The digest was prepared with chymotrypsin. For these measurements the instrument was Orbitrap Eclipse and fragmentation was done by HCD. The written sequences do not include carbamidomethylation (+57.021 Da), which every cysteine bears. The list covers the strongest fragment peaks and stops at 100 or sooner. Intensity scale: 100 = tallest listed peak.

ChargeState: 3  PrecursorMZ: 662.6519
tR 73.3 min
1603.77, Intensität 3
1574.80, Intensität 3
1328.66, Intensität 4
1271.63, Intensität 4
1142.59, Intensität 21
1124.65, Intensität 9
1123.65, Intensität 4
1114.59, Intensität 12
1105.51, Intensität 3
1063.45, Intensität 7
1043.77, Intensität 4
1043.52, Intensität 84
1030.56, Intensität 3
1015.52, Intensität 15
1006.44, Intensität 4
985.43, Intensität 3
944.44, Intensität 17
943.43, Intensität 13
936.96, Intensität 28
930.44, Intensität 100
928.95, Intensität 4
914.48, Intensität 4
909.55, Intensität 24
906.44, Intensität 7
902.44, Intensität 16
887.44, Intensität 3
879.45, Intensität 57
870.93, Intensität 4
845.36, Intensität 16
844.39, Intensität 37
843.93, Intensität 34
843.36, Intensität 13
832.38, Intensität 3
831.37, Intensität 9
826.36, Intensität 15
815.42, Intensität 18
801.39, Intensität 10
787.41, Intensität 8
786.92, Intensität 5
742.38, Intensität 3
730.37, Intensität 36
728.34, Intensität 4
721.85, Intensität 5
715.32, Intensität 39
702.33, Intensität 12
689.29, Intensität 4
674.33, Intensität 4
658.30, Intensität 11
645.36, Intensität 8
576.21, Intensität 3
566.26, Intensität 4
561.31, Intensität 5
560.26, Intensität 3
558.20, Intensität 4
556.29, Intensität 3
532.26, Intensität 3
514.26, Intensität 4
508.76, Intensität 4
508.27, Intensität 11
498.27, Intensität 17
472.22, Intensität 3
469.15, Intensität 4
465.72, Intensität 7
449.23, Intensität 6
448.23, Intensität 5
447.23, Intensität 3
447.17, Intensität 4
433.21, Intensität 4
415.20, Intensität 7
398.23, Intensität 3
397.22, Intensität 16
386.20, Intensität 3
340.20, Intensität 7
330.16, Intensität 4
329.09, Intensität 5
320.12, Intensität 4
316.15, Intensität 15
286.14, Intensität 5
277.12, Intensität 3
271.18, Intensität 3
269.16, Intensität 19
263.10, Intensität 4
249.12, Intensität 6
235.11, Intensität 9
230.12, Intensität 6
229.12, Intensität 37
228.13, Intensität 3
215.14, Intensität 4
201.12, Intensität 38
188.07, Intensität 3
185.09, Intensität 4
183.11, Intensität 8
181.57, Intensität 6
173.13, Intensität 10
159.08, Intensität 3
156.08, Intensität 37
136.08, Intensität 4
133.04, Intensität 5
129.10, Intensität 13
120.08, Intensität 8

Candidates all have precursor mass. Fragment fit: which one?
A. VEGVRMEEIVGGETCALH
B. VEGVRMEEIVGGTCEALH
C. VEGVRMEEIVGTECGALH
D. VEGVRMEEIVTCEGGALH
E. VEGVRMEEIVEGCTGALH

E

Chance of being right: 99%
Assignments: {"133.04": "imm(C(cam))", "156.08": "y1+", "159.08": "internal TG", "201.12": "a2+", "229.12": "b2+", "269.16": "y2+", "286.14": "b3+", "340.20": "y3+", "397.22": "y4+", "465.72": "b8++", "472.22": "y9++", "498.27": "y5+", "658.30": "y6+", "715.32": "y7+", "801.39": "b7+", "826.36": "y8-H2O+", "902.44": "a8+", "930.44": "b8+", "943.43": "y9+", "1015.52": "a9+", "1043.52": "b9+", "1114.59": "a10+", "1142.59": "b10+", "1271.63": "b11+", "1328.66": "b12+"}